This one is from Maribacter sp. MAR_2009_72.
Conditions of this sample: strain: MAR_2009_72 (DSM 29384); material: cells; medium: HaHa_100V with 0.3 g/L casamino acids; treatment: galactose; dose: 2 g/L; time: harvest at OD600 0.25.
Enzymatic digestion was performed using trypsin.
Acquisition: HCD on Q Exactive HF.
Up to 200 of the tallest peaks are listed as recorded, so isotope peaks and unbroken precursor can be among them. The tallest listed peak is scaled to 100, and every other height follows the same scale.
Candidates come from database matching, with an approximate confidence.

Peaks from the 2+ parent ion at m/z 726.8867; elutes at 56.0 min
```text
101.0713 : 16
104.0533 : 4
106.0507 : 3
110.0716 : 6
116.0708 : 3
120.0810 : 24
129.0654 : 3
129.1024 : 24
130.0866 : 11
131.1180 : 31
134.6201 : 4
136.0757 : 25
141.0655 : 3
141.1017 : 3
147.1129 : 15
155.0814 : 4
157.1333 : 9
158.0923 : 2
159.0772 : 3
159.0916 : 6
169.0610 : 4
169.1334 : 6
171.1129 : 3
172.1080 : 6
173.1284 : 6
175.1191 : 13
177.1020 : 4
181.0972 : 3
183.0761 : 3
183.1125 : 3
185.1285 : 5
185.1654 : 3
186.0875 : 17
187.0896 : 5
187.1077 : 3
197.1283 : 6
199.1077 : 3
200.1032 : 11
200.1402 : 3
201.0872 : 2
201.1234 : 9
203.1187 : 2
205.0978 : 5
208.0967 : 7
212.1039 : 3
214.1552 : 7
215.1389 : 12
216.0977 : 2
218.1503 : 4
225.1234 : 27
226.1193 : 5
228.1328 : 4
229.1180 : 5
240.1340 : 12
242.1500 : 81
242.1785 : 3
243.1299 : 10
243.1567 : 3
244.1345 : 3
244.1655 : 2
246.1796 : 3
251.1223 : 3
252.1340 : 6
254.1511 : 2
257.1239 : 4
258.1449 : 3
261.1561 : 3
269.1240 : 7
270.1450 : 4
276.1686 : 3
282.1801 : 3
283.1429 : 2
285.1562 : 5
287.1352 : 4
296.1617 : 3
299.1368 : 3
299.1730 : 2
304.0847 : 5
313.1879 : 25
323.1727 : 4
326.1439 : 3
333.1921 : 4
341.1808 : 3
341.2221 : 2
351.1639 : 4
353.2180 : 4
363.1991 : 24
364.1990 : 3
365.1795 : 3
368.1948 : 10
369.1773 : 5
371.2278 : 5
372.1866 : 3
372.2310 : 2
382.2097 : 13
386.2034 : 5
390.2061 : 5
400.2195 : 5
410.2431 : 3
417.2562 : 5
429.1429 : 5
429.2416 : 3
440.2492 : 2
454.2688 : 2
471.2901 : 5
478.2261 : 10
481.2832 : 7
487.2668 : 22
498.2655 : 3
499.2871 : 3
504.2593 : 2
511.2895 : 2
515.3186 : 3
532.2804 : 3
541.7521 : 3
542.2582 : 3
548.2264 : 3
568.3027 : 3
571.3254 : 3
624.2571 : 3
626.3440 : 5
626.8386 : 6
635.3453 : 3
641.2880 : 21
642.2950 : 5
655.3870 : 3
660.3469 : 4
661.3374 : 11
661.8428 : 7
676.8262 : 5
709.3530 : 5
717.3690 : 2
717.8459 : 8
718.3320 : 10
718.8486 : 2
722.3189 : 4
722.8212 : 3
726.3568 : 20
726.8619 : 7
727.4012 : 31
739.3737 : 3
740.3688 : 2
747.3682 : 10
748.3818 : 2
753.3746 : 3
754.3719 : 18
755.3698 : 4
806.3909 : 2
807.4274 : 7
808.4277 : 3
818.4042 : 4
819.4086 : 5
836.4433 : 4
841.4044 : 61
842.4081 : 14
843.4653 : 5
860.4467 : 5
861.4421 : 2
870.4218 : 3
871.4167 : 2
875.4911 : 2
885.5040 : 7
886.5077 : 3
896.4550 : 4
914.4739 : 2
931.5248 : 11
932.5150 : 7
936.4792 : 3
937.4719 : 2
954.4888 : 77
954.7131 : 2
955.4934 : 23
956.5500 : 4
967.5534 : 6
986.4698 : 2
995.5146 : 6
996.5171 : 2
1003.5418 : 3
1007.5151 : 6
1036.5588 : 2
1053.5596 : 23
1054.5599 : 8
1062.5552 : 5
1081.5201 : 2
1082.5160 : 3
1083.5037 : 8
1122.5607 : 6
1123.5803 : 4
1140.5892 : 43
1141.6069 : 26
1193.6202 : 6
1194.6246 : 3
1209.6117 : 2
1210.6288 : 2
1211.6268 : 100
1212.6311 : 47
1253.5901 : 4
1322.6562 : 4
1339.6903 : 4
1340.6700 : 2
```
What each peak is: imm. Q (101.0713) | imm. Y (136.0757) | int(AS-H2O) (141.0655) | y1-NH3 (158.0923) | int(AS) (159.0772) | int(QA-CO) (172.1080) | int(LS-CO) (173.1284) | y1 (175.1191) | int(LS-H2O) (183.1125) | int(SV) (187.1077) | int(QA) (200.1032) | int(LS) (201.1234) | a2 (214.1552) | b2-NH3 (225.1234) | int(ASV-H2O) (240.1340) | b2 (242.1500) | int(ASV) (258.1449) | int(QAS-H2O) (269.1240) | y2 (276.1686) | int(QAS) (287.1352) | b3-NH3 (296.1617) | b3 (313.1879) | y3 (363.1991) | y3 iso1 (364.1990) | y6-NH3++ (369.1773) | int(ASVL) (371.2278) | int(ASVL) iso1 (372.2310) | b4-H2O (382.2097) | int(QASV) (386.2034) | b4 (400.2195) | a5 (471.2901) | y4 (478.2261) | b5 (499.2871) | y5-NH3 (624.2571) | y5 (641.2880) | y5 iso1 (642.2950) | y12-H2O++ (661.3374) | y12-H2O++ iso1 (661.8428) | y6 (754.3719) | y6 iso1 (755.3698) | y7 (841.4044) | y7 iso1 (842.4081) | y8-H2O (936.4792) | y8 (954.4888) | y8 iso1 (955.4934) | y9 (1053.5596) | y9 iso1 (1054.5599) | y10 (1140.5892) | y11-H2O (1193.6202) | y11-H2O iso1 (1194.6246) | y11 (1211.6268) | y11 iso1 (1212.6311) | y12-NH3 (1322.6562) | y12 (1339.6903)
What it could be:
- IQASVLSLYDSTR 0.99
Elemental formula: C63H105N17O22
Backbone bonds with an ion: 12 of 12
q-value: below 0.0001
Residues whose order the peaks leave open: none